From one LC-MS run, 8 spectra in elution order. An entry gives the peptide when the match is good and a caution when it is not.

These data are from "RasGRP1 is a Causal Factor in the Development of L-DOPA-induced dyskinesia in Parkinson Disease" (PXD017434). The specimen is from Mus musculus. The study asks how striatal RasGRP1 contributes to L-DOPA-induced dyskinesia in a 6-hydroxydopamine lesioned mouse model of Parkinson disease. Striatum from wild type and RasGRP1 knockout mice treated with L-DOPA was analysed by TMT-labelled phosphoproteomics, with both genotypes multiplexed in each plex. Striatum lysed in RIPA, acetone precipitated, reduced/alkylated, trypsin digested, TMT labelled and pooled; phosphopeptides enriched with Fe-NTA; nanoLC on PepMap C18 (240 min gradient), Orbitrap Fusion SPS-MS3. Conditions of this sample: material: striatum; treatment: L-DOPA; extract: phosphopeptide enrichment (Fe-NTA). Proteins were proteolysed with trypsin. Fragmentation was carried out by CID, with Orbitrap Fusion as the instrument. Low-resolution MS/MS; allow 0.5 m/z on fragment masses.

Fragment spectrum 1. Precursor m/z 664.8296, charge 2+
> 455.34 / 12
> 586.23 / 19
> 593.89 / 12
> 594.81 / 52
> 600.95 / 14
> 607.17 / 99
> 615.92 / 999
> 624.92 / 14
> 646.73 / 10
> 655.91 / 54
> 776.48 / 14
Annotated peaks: 455.34: b2-H3PO4, 615.92: precursor-H3PO4^2+, 655.91: precursor-H2O^2+
Top candidate: (tmt)-RS(ph)PTGSTASR (tentative, 55%) or none of these (tentative, 45%)

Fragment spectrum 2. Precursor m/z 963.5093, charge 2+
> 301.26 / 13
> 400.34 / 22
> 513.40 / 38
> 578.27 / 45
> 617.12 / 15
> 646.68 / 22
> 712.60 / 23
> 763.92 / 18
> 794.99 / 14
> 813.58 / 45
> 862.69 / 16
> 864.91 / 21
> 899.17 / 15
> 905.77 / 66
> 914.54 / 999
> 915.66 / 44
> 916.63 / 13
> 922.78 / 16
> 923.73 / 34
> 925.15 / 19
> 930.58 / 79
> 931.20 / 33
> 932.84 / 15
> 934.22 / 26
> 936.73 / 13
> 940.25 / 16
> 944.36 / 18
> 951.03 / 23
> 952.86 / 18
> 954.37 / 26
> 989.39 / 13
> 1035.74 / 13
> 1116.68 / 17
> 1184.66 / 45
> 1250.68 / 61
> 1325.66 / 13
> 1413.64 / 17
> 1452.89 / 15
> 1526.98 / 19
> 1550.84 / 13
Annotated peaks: 646.68: y4, 813.58: y13^2+, 400.34: b2, 513.40: b3, 712.60: b5, 1550.84: b13, 1116.68: y9-H3PO4, 1452.89: b13-H3PO4, 914.54: precursor-H3PO4^2+
Top candidate: (tmt)-AVLAQGQS(ph)SEQAAK(tmt) (leaning, 80%) or (tmt)-AVLAQGQSS(ph)EQAAK(tmt) (doubtful, 15%)

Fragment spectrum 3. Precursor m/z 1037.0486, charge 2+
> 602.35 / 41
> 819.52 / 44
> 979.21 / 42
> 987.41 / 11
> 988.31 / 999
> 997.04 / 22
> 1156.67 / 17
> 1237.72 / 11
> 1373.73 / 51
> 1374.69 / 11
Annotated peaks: 602.35: y3, 819.52: b5, 1156.67: y6-H3PO4, 1237.72: y6-NH3, 1373.73: b8-H3PO4, 988.31: precursor-H3PO4^2+, 1374.69: b8-H3PO4 isotope
Top candidate: (tmt)-EMTLDQK(tmt)S(ph)PEK(tmt) (tentative, 60%) or none of these (tentative, 40%)

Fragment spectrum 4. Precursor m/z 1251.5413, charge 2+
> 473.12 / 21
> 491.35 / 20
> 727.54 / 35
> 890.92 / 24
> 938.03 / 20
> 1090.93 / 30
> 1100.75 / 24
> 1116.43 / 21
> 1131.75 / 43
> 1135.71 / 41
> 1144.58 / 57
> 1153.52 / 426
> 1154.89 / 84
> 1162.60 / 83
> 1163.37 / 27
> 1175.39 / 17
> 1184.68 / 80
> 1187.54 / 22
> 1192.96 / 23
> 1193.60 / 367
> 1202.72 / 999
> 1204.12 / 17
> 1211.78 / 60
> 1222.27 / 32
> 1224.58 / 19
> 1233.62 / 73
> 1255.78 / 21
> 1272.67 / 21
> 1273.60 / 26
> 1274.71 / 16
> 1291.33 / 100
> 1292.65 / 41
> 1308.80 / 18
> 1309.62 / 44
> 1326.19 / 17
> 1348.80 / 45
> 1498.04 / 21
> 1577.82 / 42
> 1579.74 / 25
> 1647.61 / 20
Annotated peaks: 491.35: y5, 1291.33: b7, 473.12: y5-H2O, 1309.62: y12-NH3, 1579.74: y15-H3PO4, 727.54: b3-H3PO4, 1193.60: b7-H3PO4, 1273.60: b7-H2O, 1647.61: b10-H2O, 1202.72: precursor-H3PO4^2+
Top candidate: (tmt)-AK(tmt)S(ph)PSS(ph)DSWTC(cam)ADASTGR (doubtful, 20%) or (tmt)-AK(tmt)S(ph)PSSDSWTC(cam)ADAS(ph)TGR (doubtful, 20%) or (tmt)-AK(tmt)S(ph)PS(ph)SDSWTC(cam)ADASTGR (doubtful, 15%) or (tmt)-AK(tmt)S(ph)PSSDSWT(ph)C(cam)ADASTGR (doubtful, 15%) or none of these (doubtful, 30%)

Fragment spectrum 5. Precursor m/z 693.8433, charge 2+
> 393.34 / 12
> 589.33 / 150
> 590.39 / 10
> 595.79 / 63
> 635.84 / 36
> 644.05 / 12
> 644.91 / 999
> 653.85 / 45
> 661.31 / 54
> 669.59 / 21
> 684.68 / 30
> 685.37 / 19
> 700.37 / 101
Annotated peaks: 589.33: y5, 700.37: b5-H3PO4, 644.91: precursor-H3PO4^2+, 590.39: y5 isotope
Top candidate: (tmt)-GC(cam)LAS(ph)PVFAR (tentative, 60%) or none of these (tentative, 40%)

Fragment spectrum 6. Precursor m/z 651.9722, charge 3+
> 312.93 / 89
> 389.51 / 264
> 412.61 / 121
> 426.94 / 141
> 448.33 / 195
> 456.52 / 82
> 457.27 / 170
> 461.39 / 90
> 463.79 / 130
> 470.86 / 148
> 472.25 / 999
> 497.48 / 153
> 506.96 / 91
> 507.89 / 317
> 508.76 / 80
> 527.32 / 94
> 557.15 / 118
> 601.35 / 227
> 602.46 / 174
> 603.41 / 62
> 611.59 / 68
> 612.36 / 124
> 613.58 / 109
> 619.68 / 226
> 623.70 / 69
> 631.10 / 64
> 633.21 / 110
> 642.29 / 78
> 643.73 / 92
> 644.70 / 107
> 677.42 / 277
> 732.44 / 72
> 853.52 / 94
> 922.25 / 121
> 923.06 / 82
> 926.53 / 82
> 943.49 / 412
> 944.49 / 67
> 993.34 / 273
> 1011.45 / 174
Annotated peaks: 601.35: y5, 732.44: y6, 943.49: y8, 472.25: y8^2+, 507.89: y9^2+, 853.52: b5, 1011.45: b7, 611.59: b9^2+, 527.32: b3-H3PO4, 457.27: b7-H3PO4^2+, 497.48: b7-H2O^2+, 619.68: precursor-H3PO4^3+, 944.49: y8 isotope
Top candidate: (tmt)-EVS(ph)PMSAPNMPSIER (fairly confident, 90%)

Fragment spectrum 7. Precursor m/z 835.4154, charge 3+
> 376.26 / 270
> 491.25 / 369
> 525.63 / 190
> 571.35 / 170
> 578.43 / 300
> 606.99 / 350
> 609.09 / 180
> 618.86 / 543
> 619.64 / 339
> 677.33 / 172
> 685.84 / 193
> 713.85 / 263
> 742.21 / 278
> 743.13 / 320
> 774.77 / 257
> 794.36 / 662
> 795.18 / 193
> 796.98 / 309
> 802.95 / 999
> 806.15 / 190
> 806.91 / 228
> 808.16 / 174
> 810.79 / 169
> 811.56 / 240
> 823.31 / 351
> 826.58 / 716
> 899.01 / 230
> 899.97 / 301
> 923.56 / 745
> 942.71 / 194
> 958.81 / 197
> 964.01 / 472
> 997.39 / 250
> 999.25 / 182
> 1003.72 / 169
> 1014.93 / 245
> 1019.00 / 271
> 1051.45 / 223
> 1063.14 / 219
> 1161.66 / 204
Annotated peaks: 376.26: y1, 491.25: y2, 578.43: y3, 794.36: y5, 826.58: b7, 964.01: b17^2+, 713.85: y11-H3PO4^2+, 525.63: b10-H3PO4^2+, 606.99: b11-H3PO4^2+, 685.84: b13-H3PO4^2+, 806.91: b15-H3PO4^2+, 958.81: b18-H3PO4^2+, 571.35: a5, 923.56: y6 or b8, 802.95: precursor-H3PO4^3+, 795.18: y5 isotope
Top candidate: (tmt)-LGAGALNPGS(ph)YASLEDTSDK(tmt) (leaning, 65%) or (tmt)-LGAGALNPGSYAS(ph)LEDTSDK(tmt) (doubtful, 25%)

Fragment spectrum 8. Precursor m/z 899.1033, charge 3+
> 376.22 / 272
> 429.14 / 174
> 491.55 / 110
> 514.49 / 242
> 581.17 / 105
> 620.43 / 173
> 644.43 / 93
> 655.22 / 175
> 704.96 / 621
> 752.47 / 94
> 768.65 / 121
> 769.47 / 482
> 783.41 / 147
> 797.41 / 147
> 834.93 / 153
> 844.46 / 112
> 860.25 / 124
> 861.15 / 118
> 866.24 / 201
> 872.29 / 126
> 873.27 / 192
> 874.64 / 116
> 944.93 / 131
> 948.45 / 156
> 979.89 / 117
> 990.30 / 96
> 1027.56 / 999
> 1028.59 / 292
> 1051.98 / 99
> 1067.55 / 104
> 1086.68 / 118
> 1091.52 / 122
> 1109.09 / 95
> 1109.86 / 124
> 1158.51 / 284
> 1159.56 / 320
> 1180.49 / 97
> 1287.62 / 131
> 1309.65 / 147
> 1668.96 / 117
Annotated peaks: 376.22: y1, 620.43: y3, 783.41: y4, 1027.56: y6, 514.49: y6^2+, 1158.51: y7, 1287.62: y8, 644.43: y8^2+, 1180.49: b10, 1309.65: b11, 655.22: b11^2+, 704.96: b12^2+, 769.47: b13^2+, 797.41: b7-H3PO4, 1091.52: b9-H2O, 874.64: b15-H2O^2+, 834.93: b14^2+ or b15-H3PO4^2+, 1028.59: y6 isotope
Top candidate: (tmt)-LEGAGS(ph)ATIAEVEMPFYEDK(tmt) (fairly confident, 85%) or (tmt)-LEGAGSAT(ph)IAEVEMPFYEDK(tmt) (doubtful, 10%)